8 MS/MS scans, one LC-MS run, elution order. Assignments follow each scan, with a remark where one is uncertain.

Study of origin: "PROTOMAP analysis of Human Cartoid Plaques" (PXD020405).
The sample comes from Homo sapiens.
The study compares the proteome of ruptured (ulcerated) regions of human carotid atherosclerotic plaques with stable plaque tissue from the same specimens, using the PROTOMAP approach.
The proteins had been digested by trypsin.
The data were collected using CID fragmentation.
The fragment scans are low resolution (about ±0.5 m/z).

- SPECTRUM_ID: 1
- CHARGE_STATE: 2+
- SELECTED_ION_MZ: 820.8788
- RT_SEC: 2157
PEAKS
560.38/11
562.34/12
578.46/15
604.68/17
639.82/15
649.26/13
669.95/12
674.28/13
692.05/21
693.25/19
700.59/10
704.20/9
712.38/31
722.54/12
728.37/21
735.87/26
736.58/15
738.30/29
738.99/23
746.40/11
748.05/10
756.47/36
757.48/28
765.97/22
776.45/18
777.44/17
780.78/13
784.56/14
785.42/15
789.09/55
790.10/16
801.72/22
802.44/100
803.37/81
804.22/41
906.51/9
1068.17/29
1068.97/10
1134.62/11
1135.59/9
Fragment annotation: 562.34 = y4; 649.26 = y5 +S; 1134.62 = y9; 735.87 = y12++ +HAK; 1135.59 = y9 isotope
Putative IDs:
#1 VAHAKEENLSM[+15.9949]HQM (confidence 40%)
#2 VAHAKEENLSMHQM[+15.9949] (confidence 25%)
Positional isomers that this scan does not fully resolve.

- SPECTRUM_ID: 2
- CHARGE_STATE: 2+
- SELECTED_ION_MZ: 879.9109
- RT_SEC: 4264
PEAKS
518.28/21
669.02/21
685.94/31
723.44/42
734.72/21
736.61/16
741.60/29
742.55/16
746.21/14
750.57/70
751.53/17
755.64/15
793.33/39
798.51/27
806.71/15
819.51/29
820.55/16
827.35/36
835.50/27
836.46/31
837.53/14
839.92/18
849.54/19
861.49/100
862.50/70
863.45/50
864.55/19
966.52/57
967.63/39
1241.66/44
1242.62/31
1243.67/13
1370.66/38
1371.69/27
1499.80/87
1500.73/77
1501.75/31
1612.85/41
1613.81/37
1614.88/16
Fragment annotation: 518.28 = y4; 966.52 = y7 +RYE; 798.51 = y12++; 793.33 = b6; 1241.66 = b9 +RYE; 1370.66 = b10 +E; 685.94 = b10++; 1499.80 = b11 +E; 750.57 = b11++; 1612.85 = b12 +I; 967.63 = y7 isotope; 1242.62 = b9 isotope; 1371.69 = b10 isotope; 1500.73 = b11 isotope; 1613.81 = b12 isotope
Putative IDs:
#1 YSQK[+42.0106]EDRYEEEIK (confidence 55%)

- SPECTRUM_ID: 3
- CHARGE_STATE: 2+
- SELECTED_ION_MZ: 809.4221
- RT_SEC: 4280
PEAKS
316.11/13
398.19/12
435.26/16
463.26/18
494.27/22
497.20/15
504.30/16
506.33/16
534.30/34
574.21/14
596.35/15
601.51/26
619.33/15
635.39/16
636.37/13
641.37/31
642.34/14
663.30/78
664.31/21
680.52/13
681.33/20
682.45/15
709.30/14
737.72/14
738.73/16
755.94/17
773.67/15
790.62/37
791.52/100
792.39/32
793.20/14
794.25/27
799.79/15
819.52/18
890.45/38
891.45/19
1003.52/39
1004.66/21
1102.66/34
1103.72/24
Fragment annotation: 504.30 = y4; 619.33 = y5 +D; 819.52 = y7 +TV; 890.45 = y8 +A; 1003.52 = y9 +L; 1102.66 = y10 +V; 601.51 = y11++ +V; 680.52 = y13++ +SA; 398.19 = b4-H2O; 497.20 = b5-H2O; 596.35 = b6-H2O; 799.79 = parent-H2O++; 891.45 = y8 isotope; 1004.66 = y9 isotope; 1103.72 = y10 isotope
Putative IDs:
#1 EQSAVVLATVDNDKK picked at isotope +1 (confidence 90%)
Calculated monoisotopic mass: 1615.8417 Da
Explained intensity: 34%
Protein match: Regucalcin (RGN, Q15493)

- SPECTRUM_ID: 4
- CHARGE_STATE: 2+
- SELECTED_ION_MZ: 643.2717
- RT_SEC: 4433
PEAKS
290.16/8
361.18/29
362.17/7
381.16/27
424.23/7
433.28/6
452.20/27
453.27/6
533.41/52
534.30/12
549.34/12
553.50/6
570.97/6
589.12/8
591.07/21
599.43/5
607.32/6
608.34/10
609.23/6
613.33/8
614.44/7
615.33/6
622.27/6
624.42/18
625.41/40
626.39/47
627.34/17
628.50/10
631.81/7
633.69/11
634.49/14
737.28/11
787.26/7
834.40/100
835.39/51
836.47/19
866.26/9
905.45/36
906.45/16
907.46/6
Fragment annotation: 549.34 = y4; 834.40 = y7 +PGM; 905.45 = y8 +A; 533.41 = y9++ +C[+57.0215]; 381.16 = b3 +GYC[+57.0215]; 452.20 = b4 +A; 866.26 = b8; 424.23 = a4; 737.28 = b7 or y6; 634.49 = parent-H2O++; 835.39 = y7 isotope; 906.45 = y8 isotope
Putative IDs:
#1 GYC[+57.0215]APGMEC[+71.0371]VK (confidence 75%)

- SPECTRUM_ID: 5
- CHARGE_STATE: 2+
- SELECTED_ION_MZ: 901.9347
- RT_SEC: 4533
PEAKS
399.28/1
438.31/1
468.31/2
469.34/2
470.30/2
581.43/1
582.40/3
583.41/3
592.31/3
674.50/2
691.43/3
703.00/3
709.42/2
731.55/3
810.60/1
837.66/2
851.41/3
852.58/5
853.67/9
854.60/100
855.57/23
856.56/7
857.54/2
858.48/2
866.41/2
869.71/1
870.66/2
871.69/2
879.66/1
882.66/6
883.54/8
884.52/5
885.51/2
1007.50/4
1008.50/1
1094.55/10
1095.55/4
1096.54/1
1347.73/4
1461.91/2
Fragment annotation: 851.41 = y6; 1007.50 = y8 +GV; 1094.55 = y9 +S; 1347.73 = y12 +PGV; 703.00 = y13++ +G; 731.55 = y14++ +G; 399.28 = b6; 709.42 = b10; 853.67 = b12 +SG; 582.40 = a9; 1008.50 = y8 isotope
Putative IDs:
#1 AGAAAGGPGVSGVC[+57.0215]VC[+57.0215]K[+42.0106]SR (confidence 80%)

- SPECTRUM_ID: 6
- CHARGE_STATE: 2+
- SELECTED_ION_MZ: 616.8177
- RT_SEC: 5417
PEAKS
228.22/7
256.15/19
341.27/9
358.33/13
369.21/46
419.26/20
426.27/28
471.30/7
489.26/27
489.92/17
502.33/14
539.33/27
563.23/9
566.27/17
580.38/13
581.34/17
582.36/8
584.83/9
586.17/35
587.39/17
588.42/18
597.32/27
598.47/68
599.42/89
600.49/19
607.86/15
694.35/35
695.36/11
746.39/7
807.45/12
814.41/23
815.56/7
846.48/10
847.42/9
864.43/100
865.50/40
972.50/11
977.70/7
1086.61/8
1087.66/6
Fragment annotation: 419.26 = y4; 566.27 = y5 +M[+15.9949]; 694.35 = y6 +Q; 807.45 = y7 +L; 864.43 = y8 +G; 977.70 = y9 +I; 489.26 = y9++; 256.15 = b2 +[+27.9949]-NI; 369.21 = b3 +I; 426.27 = b4 +G; 539.33 = b5 +L; 814.41 = b7 +QM[+15.9949]; 972.50 = b9 +GT; 1086.61 = b10 +N; 846.48 = y8-H2O; 228.22 = a2; 341.27 = a3; 607.86 = parent-H2O++; 695.36 = y6 isotope; 815.56 = b7 isotope; 865.50 = y8 isotope; 1087.66 = b10 isotope
Putative IDs:
#1 [+27.9949]-NIIGLQM[+15.9949]GTNK (confidence 90%)
Calculated monoisotopic mass: 1231.6231 Da
Explained intensity: 55%
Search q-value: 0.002
Protein match: Calponin-1 (CNN1, P51911)

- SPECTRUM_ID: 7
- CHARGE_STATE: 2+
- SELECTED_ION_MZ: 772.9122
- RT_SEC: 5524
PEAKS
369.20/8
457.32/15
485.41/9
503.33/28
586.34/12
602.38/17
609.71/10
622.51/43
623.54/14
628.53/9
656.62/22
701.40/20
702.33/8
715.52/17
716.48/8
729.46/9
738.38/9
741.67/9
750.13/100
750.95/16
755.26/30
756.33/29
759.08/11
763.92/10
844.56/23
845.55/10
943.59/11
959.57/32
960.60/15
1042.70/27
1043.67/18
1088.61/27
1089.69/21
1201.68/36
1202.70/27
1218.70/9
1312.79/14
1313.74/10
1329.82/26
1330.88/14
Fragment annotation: 503.33 = y4; 602.38 = y5 +V; 715.52 = y6 +L; 844.56 = y7 +E; 959.57 = y8 +D; 1088.61 = y9 +E; 1201.68 = y10 +L; 1329.82 = y11 +Q; 729.46 = y12++ +K; 457.32 = b4; 586.34 = b5 +E; 701.40 = b6 +D; 943.59 = b8 +EL; 1042.70 = b9 +V; 485.41 = y4-H2O; 763.92 = parent-H2O++; 702.33 = b6 isotope; 716.48 = y6 isotope; 845.55 = y7 isotope; 960.60 = y8 isotope; 1043.67 = b9 isotope; 1089.69 = y9 isotope; 1202.70 = y10 isotope; 1330.88 = y11 isotope
Putative IDs:
#1 SKQLEDELVS[+27.9949]LQK (confidence 85%)
Calculated monoisotopic mass: 1543.8094 Da
Explained intensity: 56%
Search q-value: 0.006
Protein match: Tropomyosin alpha-1 chain (TPM1, P09493)

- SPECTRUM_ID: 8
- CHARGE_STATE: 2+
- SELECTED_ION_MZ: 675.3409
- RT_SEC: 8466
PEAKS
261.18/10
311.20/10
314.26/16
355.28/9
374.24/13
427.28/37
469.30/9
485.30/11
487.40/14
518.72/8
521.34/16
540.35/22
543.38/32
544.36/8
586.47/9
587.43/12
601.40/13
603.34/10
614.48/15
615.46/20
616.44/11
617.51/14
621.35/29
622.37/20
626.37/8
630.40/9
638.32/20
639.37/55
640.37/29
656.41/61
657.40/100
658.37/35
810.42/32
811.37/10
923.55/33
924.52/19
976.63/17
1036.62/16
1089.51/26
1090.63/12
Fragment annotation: 261.18 = y2 +NK; 374.24 = y3 +I; 521.34 = y4 +F; 810.42 = y6 +C[+57.0215]E; 923.55 = y7 +L; 1036.62 = y8 +I; 314.26 = b3 +[+27.9949]-DGI; 427.28 = b4 +I; 540.35 = b5 +L; 976.63 = b8 +C[+57.0215]EF; 1089.51 = b9 +I; 924.52 = y7 isotope; 1090.63 = b9 isotope
Putative IDs:
#1 [+27.9949]-DGIILC[+57.0215]EFINK (confidence 85%)
Calculated monoisotopic mass: 1348.6697 Da
Explained intensity: 32%
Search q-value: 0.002
Protein match: Calponin-1 (CNN1, P51911)